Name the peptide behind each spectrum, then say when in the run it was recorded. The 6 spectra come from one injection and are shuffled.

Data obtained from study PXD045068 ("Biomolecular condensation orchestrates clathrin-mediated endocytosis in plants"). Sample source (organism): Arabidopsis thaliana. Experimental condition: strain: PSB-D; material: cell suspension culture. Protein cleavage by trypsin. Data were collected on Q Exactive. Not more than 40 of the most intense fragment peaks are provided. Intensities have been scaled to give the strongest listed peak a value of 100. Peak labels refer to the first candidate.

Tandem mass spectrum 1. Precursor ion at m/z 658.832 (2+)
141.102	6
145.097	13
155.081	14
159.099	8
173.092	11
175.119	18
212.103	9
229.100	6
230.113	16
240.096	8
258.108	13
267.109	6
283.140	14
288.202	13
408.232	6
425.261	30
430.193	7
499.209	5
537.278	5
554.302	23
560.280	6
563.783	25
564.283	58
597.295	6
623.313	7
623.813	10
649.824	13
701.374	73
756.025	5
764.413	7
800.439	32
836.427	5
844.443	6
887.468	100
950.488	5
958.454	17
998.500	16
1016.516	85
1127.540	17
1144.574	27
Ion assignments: 175.119: y1; 288.202: y2; 425.261: y3; 554.302: y4; 701.374: y5; 800.439: y6; 887.468: y7; 1016.516: y8; 1144.574: y9; 623.313: y10(2+); 173.092: b2; 430.193: b4; 408.232: y3-NH3; 537.278: y4-NH3; 998.500: y8-H2O; 1127.540: y9-NH3; 563.783: y9-H2O(2+); 155.081: b2-H2O; 283.140: b3-H2O; 499.209: b5-H2O; 145.097: a2; 649.824: precursor-H2O(2+); 212.103: internal TQ-H2O; 230.113: internal TQ; 240.096: internal QE-H2O; 258.108: internal QE; 267.109: internal EH; 623.813: y10(2+) M+1
Peptide candidates:
1) ATQESVFEHLR (confidence 99%)
Recorded at 28.0 min

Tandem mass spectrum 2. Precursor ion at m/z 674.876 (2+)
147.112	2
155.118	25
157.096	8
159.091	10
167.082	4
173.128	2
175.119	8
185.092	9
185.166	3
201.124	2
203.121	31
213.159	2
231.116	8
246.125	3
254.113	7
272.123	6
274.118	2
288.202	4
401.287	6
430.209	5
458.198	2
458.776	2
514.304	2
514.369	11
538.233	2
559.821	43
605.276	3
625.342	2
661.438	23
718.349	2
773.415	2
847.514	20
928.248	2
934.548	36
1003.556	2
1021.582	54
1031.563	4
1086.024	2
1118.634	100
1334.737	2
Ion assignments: 175.119: y1; 288.202: y2; 401.287: y3; 514.369: y4; 661.438: y5; 847.514: y6; 934.548: y7; 1021.582: y8; 1118.634: y9; 559.821: y9(2+); 625.342: y10(2+); 231.116: b2; 458.776: y7-H2O(2+); 203.121: a2; 157.096: internal PS-CO; 167.082: internal PS-H2O; 185.092: internal PS; 246.125: internal SW-CO; 254.113: internal PSS-H2O; 272.123: internal PSS; 274.118: internal SW; 159.091: Imm-W
Peptide candidates:
1) VMPSSWFLLLR (confidence 99%)
Recorded at 47.1 min

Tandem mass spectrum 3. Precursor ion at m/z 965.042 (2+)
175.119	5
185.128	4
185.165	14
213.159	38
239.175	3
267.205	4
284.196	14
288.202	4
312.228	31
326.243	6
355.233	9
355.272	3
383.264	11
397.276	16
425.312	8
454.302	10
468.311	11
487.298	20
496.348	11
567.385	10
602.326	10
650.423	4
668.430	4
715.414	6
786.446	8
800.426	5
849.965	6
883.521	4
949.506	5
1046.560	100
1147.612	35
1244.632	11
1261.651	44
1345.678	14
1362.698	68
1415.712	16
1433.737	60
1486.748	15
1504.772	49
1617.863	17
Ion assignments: 175.119: y1; 288.202: y2; 487.298: y4; 602.326: y5; 715.414: y6; 786.446: y7; 949.506: y8; 1046.560: y9; 1147.612: y10; 1261.651: y11; 1362.698: y12; 1433.737: y13; 1504.772: y14; 1617.863: y15; 213.159: b2; 312.228: b3; 425.312: b4; 496.348: b5; 567.385: b6; 668.430: b7; 883.521: b9; 1244.632: y11-NH3; 1345.678: y12-NH3; 800.426: y15-H2O(2+); 849.965: y16-H2O(2+); 650.423: b7-H2O; 185.165: a2; 185.128: internal LA; 284.196: internal VLA; 326.243: internal LVL; 355.233: internal VLAA
Peptide candidates:
1) VLVLAATNTPYALDQAIR (confidence 99%)
Recorded at 40.7 min

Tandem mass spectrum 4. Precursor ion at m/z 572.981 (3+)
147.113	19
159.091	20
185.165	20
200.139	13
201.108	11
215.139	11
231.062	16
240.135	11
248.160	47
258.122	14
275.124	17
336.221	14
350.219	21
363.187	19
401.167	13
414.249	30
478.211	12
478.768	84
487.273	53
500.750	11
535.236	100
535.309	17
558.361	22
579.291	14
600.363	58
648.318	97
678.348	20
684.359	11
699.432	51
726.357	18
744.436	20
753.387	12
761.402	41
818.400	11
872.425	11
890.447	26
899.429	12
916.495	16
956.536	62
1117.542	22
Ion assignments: 147.113: y1; 248.160: y2; 363.187: y3; 478.211: y4; 535.236: y5; 648.318: y6; 761.402: y7; 890.447: y8; 684.359: y12(2+); 350.219: b3; 487.273: b4; 600.363: b5; 699.432: b6; 414.249: b7(2+); 956.536: b8; 478.768: b8(2+); 535.309: b9(2+); 872.425: y8-H2O; 500.750: y9-H2O(2+); 185.165: a2; 231.062: internal DD; 275.124: internal HH; 401.167: internal LGDD
Peptide candidates:
1) IVHHIVQELLGDDTK (confidence 99%)
Recorded at 31.8 min

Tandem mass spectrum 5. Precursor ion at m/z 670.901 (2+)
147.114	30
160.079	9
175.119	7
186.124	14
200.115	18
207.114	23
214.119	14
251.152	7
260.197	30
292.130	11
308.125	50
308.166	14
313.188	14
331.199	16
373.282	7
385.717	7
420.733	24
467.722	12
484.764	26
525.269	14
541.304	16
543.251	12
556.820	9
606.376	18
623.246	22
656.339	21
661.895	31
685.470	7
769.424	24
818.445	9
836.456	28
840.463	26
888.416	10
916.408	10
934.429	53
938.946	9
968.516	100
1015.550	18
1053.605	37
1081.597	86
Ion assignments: 147.114: y1; 260.197: y2; 373.282: y3; 685.470: y6; 606.376: y10(2+); 543.251: b4; 656.339: b5; 769.424: b6; 840.463: b7; 420.733: b7(2+); 968.516: b8; 484.764: b8(2+); 1081.597: b9; 541.304: b9(2+); 1053.605: a9; 661.895: precursor-H2O(2+); 313.188: internal IAQ
Peptide candidates:
1) ERQEIIAQIIK (confidence 99%)
Recorded at 31.3 min

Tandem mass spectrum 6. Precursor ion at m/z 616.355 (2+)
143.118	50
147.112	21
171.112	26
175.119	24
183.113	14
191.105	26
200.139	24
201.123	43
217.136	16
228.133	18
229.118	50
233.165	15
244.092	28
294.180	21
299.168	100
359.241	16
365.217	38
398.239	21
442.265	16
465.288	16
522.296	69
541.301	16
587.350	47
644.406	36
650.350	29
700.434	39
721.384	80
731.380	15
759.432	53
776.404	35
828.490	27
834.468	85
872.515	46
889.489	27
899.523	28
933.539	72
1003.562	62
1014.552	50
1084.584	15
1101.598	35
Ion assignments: 147.112: y1; 294.180: y2; 365.217: y3; 650.350: y6; 721.384: y7; 834.468: y8; 933.539: y9; 171.112: b2; 299.168: b3; 398.239: b4; 522.296: y10-H2O(2+); 143.118: a2; 200.139: internal VQ-CO; 228.133: internal VQ
Peptide candidates:
1) AVQVIADAVAFK (confidence 99%)
Probably co-isolated: VEMLDGVTIVR, 2+, precursor 616.34. Ions: 175.119: y1; 229.118: b2; 644.406: y6; 759.432: y7; 872.515: y8; 1003.562: y9
Recorded at 34.8 min